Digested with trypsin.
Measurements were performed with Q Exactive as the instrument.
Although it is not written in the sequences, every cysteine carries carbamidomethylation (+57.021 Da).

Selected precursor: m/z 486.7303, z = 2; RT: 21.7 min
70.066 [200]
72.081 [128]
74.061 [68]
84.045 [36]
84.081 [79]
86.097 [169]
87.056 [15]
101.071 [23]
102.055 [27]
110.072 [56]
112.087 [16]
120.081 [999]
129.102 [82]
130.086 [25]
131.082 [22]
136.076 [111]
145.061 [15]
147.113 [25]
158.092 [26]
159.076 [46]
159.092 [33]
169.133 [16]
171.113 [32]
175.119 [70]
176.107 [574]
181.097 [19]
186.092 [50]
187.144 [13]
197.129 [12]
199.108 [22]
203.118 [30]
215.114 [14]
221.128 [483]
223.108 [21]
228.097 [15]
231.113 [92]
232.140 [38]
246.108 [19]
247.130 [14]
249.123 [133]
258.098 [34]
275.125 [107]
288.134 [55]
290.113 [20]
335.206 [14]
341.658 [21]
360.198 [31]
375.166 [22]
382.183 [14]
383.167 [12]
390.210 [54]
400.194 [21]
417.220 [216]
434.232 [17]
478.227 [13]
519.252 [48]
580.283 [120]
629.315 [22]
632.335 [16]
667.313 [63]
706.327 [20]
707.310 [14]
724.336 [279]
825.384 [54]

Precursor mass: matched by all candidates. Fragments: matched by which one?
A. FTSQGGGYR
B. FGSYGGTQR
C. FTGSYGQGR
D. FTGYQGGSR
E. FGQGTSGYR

Best fit: C
Per candidate, the matched b and y ions number 4 for A, 2 for B, 9 for C, 5 for D and 2 for E.

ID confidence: 99%
Assignments: immonium T (74.061), immonium Q-NH3 (84.045), immonium Q (101.071), immonium R-NH3 (112.087), immonium F (120.081), internal TG-CO (131.082), immonium Y (136.076), internal GS (145.061), y1-NH3 (158.092), internal TG (159.076), y1 (175.119), y2-NH3 (215.114), a2 (221.128), internal TGS-H2O (228.097), b2-H2O (231.113), y2 (232.140), internal TGS (246.108), b2 (249.123), b3-H2O (288.134), y3 (360.198), b4-H2O (375.166), y4-NH3 (400.194), y4 (417.220), y5 (580.283), y6 (667.313), y7-H2O (706.327), y7-NH3 (707.310), y7 (724.336), y8 (825.384)
Likely also present: HHPSVAPTLEGGTR [z=3] - b2 (275.125), y4 (390.210), y5 (519.252), b6 (629.315), y6 (632.335)